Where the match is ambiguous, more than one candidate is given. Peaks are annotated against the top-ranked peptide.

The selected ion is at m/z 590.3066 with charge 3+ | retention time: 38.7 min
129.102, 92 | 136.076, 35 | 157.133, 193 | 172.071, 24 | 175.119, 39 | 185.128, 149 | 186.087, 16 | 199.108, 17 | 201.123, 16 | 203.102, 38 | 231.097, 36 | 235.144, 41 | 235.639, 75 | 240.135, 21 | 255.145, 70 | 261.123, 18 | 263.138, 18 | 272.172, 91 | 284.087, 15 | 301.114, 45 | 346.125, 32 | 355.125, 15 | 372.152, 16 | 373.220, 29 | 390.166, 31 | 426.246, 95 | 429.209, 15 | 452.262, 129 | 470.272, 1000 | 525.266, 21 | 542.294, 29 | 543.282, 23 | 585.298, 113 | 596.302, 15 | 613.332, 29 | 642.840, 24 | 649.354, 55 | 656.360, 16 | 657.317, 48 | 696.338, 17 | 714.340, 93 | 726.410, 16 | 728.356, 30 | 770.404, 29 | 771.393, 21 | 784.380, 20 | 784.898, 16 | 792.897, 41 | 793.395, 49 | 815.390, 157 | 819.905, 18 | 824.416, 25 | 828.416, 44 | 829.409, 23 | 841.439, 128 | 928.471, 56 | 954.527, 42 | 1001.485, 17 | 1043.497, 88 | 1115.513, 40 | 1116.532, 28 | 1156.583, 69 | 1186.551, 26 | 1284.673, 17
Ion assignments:
ion	m/z
y1 +R	175.119
y2 +P	272.172
y3 +T	373.220
y4 +P	470.272
y4(2+)	235.639
y5 +D	585.298
y6 +E	714.340
y7 +T	815.390
y8 +I	928.471
y9 +D	1043.497
y10 +L	1156.583
y11 +K	1284.673
y11(2+)	642.840
y14(2+) +NGE	792.897
y15(2+) +A	828.416
b2 +IA	185.128
b6	613.332
b7 +L	726.410
b8 +D	841.439
b9 +I	954.527
y2-NH3	255.145
y4-H2O	452.262
y6-H2O	696.338
y14-NH3(2+)	784.380
y15-NH3(2+)	819.905
b6-NH3	596.302
b8-NH3	824.416
a2	157.133
internal NG	172.071
internal AN	186.087
internal PT	199.108
internal TE-CO	203.102
internal TE	231.097
internal NGE	301.114
internal TED	346.125
internal ANGE	372.152
internal NGEK	429.209
y14(2+)+i	793.395
Best candidate: IANGEKLDITEDPTPR 0.99
Formula: C75H125N21O28
Theoretical neutral mass: 1767.9003 Da
Error: -1.3 ppm
Intensity explained: 79%
Bond coverage: 13 of 15
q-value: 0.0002
Protein: Biotin-dependent acyl-coenzyme A carboxylase alpha3 subunit (accA3, P96890)
Protein positions: 325-340
Species: Mycobacterium tuberculosis
Observed mass: 1767.898 Da
Order taken from the database: N3-E5

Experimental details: Species: Mycobacterium tuberculosis TBR27. Recorded for this sample: material: inner membrane domain fraction; medium: Middlebrook 7H9 with OADC. For digestion, trypsin was used. Data were collected on Q Exactive.